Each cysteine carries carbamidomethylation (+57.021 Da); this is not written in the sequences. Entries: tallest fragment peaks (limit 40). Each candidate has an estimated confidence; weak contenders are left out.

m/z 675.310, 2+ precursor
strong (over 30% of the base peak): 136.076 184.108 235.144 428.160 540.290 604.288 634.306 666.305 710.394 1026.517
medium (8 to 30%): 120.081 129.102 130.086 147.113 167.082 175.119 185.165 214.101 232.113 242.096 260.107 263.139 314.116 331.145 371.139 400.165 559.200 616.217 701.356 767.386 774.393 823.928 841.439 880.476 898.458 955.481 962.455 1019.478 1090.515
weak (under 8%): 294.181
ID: QMAGGMGLPGGM[Oxidation]AR (confidence 90%)
Modified residues: oxidation on M12
Cleavages seen: 6 of 13
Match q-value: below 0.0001
Protein: Signal recognition particle protein (ffh, Q0RDP1)
Protein positions: 429-442
Observed mass: 1348.605 Da
Marked peaks: y6 = 604.288; y6-CH4SO = 540.290; b5-NH3 = 428.160; y12-CH4SO = 1026.517; y8-CH4SO = 710.394; p-H2O++ = 666.305; y8 = 774.393; y11-CH4SO = 955.481; y12 = 1090.515; a2 = 232.113; b2 = 260.107; y1 = 175.119; b7-NH3 = 616.217; b2-H2O = 242.096; y11 = 1019.478; b6-NH3 = 559.200; b3-NH3 = 314.116; b3 = 331.145; b4-NH3 = 371.139; y10-CH4SO = 898.458; y9-CH4SO = 841.439; y10 = 962.455

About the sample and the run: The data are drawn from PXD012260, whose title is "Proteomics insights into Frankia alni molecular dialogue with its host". Sample organism: Frankia alni ACN14a. Sample details: strain: ACN14a. The digestion used trypsin. Instrument used: Q Exactive.